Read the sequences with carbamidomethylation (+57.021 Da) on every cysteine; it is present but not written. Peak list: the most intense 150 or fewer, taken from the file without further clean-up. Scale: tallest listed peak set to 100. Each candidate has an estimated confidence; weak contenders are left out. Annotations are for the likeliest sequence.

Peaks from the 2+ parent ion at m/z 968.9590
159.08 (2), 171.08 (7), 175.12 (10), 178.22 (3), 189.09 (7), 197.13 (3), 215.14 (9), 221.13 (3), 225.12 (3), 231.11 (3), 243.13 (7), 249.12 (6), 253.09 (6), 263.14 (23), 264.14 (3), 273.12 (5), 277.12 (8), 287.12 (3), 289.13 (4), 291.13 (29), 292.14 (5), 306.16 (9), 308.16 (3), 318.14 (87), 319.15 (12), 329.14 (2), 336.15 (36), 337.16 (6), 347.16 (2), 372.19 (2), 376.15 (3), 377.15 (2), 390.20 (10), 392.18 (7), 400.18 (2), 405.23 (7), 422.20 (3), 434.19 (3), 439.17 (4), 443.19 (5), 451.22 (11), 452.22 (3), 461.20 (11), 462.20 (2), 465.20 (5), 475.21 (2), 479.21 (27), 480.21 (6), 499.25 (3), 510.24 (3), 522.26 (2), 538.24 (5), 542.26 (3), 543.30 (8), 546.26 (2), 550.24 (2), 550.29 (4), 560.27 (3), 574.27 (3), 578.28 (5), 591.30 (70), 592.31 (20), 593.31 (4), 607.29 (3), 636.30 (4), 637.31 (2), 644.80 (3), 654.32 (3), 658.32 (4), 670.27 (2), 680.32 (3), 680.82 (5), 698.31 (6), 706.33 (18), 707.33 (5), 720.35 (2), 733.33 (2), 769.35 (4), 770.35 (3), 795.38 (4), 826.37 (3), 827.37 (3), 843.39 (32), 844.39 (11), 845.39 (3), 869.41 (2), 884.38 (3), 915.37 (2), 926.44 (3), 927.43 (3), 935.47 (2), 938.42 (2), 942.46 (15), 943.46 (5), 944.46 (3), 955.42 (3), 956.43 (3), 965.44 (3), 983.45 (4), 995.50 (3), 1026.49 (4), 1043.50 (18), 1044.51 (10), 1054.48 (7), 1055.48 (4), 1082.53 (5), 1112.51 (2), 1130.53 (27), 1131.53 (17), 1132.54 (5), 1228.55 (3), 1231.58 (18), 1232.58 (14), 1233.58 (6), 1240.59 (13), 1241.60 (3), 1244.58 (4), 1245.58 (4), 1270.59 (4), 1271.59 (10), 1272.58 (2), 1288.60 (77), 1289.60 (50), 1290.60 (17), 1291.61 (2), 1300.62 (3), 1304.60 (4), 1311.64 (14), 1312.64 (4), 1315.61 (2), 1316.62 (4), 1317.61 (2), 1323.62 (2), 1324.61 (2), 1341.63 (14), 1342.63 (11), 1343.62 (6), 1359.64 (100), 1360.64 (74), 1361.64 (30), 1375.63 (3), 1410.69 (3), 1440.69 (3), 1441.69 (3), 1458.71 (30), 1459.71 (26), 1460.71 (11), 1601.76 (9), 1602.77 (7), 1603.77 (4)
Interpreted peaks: 175.12 is y1, 306.16 is y2, 405.23 is y3, 591.30 is y4, 843.39 is y6, 942.46 is y7, 1043.50 is y8, 522.26 is y8^2, 1130.53 is y9, 1288.60 is y11, 644.80 is y11^2, 1359.64 is y12, 680.32 is y12^2, 1458.71 is y13, 1601.76 is y14, 189.09 is b2, 336.15 is b3, 479.21 is b4, 578.28 is b5, 706.33 is b7, 1231.58 is b12, 289.13 is y2-17, 574.27 is y4-17, 826.37 is y6-17, 1112.51 is y9-18, 1270.59 is y11-18, 1271.59 is y11-17, 1341.63 is y12-18, 1440.69 is y13-18, 171.08 is b2-18, 318.14 is b3-18, 461.20 is b4-18, 560.27 is b5-18, 607.29 is b12-18^2, 308.16 is a3, 451.22 is a4, 550.29 is a5, 159.08 is GT internal, 215.14 is E(me)V-28 internal, 221.13 is TF-28 internal, 225.12 is E(me)V-18 internal, 231.11 is VM internal, 243.13 is E(me)V internal, 249.12 is TF internal, 253.09 is HD internal, 263.14 is FE(me)-28 internal, 273.12 is FE(me)-18 internal, 291.13 is FE(me) internal, 372.19 is FE(me)V-18 internal, 390.20 is FE(me)V internal, 392.18 is TFE(me) internal, 439.17 is HDW internal, 538.24 is VHDW internal, 264.14 is FE(me)-28 internal isotope, 292.14 is FE(me) internal isotope, 319.15 is b3-18 isotope, 337.16 is b3 isotope, 452.22 is a4 isotope, 462.20 is b4-18 isotope, 480.21 is b4 isotope, 592.31 is y4 isotope, 593.31 is y4 2nd isotope, 707.33 is b7 isotope, 827.37 is y6-17 isotope, 844.39 is y6 isotope, 845.39 is y6 2nd isotope, 943.46 is y7 isotope, 944.46 is y7 2nd isotope, 1044.51 is y8 isotope, 1131.53 is y9 isotope, 1132.54 is y9 2nd isotope, 1232.58 is b12 isotope, 1233.58 is b12 2nd isotope, 1272.58 is y11-17 isotope, 1289.60 is y11 isotope, 1290.60 is y11 2nd isotope, 1291.61 is y11 3rd isotope, 1342.63 is y12-18 isotope, 1343.62 is y12-18 2nd isotope, 1360.64 is y12 isotope, 1361.64 is y12 2nd isotope, 1441.69 is y13-18 isotope, 1459.71 is y13 isotope, 1460.71 is y13 2nd isotope, 1602.77 is y14 isotope, 1603.77 is y14 2nd isotope
Call: STFE(me)VAGTSTVHDWVMR
Match confidence: good, 90%
Modified residues: methylation on E4; Chemical formula: C85H129N23O27S; Monoisotopic mass: 1935.9149 Da; Mass error: -5.9 ppm; Intensity explained: 84%; Backbone bonds with an ion: 15 of 16; Protein: Lipid/polyisoprenoid-binding YceI-like domain-containing protein (Fjoh_1781, A5FJ05); Position in protein: 33-49; Organism: Flavobacterium johnsoniae; Precursor neutral mass: 1935.903 Da; Order not shown by the fragments: S1-T2

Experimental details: The sample analysed here came from Flavobacterium johnsoniae UW101. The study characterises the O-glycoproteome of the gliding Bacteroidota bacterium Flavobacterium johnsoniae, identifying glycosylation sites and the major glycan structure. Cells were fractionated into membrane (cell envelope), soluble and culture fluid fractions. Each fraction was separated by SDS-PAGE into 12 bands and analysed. Sample details: strain: UW101; material: soluble fraction; extract: SDS-PAGE gel bands, trypsin digest. Proteolysis was carried out with trypsin. Instrument | Orbitrap Fusion Lumos.